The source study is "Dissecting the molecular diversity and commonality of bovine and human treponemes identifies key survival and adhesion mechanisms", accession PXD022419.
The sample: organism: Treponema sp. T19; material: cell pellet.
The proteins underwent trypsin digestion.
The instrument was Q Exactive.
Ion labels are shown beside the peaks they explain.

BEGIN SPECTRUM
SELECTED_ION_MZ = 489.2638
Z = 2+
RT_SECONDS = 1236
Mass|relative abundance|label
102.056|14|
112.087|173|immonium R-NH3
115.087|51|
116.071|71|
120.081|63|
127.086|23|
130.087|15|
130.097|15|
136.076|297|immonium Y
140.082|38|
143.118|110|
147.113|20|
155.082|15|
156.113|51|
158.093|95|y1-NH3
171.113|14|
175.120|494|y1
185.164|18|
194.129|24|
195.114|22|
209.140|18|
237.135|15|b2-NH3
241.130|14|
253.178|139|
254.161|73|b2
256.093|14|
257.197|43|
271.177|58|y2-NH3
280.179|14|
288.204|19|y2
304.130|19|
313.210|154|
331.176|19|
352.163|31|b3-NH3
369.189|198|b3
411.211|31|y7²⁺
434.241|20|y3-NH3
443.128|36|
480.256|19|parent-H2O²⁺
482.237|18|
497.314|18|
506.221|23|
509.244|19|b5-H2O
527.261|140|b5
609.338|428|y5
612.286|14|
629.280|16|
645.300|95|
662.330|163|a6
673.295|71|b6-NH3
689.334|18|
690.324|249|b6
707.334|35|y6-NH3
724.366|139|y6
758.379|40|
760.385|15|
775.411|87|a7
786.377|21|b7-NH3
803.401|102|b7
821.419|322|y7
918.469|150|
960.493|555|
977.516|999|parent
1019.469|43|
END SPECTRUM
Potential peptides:
  RPDGTYIR (0.99)
Elemental formula: C42H68N14O13 | Calculated mass: 976.5090 Da | Error: +4.1 ppm | Cleavages seen: 6 of 7 | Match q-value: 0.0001 | Order not shown by the fragments: G4-T5